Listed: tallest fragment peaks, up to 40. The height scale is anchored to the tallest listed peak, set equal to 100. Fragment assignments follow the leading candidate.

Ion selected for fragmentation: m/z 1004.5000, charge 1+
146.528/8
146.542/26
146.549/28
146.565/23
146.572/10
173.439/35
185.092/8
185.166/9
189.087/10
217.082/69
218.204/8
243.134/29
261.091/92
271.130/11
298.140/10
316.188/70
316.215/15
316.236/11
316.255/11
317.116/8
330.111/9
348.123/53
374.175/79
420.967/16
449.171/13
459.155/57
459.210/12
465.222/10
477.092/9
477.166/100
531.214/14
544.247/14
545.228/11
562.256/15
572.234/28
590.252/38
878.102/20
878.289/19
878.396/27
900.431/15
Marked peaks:
| m/z | ion |
|---|---|
| 316.19 | y3 |
| 217.08 | b2 |
| 348.12 | b3 |
| 477.17 | b4 |
| 590.25 | b5 |
| 459.16 | b4-H2O |
| 572.23 | b5-H2O |
| 189.09 | a2 |
| 449.17 | a4 |
| 562.26 | a5 |
| 185.09 | int PS |
| 243.13 | int EL |
| 261.09 | int EM |
| 374.18 | int MEL |
Leading candidate: SEMELVPSI, probability 99%
Calculated mass: 1003.4896 Da; Precursor error: +3.1 ppm; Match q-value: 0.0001; Source protein: E3 ubiquitin-protein ligase HERC2 (HERC2, O95714); Protein positions: 2694-2702; Protein's organism: Homo sapiens; Residues the ladder does not order: S1-E2, P7-I9

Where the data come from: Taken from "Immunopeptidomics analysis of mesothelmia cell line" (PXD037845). Species sampled: Homo sapiens. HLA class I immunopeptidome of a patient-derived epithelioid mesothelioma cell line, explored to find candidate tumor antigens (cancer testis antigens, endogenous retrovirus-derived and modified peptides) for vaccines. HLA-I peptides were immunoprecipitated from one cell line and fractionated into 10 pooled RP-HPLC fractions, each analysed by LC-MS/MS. Peptides analyzed as is, no protease digest. Run on Orbitrap Fusion.